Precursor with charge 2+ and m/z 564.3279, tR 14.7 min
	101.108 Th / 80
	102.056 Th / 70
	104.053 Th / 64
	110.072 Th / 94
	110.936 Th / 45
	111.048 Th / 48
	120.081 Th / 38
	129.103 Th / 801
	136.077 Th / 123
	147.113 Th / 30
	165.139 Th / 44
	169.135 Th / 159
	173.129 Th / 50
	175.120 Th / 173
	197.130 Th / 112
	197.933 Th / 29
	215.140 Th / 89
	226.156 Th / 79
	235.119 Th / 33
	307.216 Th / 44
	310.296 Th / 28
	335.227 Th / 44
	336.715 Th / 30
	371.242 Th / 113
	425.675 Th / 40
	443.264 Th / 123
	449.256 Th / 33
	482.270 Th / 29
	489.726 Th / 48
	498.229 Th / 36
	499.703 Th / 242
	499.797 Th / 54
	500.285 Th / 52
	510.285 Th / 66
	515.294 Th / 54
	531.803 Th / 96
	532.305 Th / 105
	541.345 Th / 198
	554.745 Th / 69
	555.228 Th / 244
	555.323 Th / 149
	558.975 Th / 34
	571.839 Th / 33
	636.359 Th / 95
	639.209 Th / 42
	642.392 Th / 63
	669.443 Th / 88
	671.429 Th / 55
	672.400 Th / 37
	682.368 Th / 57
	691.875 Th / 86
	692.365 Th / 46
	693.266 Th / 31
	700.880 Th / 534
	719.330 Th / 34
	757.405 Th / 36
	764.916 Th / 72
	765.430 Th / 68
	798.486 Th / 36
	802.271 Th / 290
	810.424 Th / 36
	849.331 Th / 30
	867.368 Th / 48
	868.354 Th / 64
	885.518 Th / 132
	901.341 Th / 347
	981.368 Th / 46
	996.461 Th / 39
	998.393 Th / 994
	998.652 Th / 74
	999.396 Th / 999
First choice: ELSEKGIPVR
Certainty: 99%
Molecular formula: C49H86N14O16 | Calculated monoisotopic mass: 1126.6346 Da | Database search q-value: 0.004 | From protein: CO dehydrogenase maturation factor (SAMN02745219_00750, A0A1M6CSX7) | Order not fixed by the main ion series: G6-I7, P8-V9
Interpreted peaks: 101.108 = K immonium; 102.056 = a1; 175.120 = y1; 215.140 = a2; 335.227 = y6 2+; 371.242 = y3; 443.264 = y8 2+; 499.797 = y9 2+; 541.345 = y5; 555.323 = precursor-H2O 2+; 669.443 = y6; 757.405 = b7; 798.486 = y7; 885.518 = y8

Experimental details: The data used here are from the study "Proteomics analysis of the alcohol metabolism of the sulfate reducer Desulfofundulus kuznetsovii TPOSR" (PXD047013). Organism: Desulfofundulus sp. TPOSR. Sample conditions: strain: TPOSR (DSM 110707); genome: GCF_011393055.1; material: cells; treatment: lactate (20 mM) as electron donor; time: mid-exponential phase. The protease used was trypsin. Spectra from Orbitrap Exploris 480, fragmentation method HCD.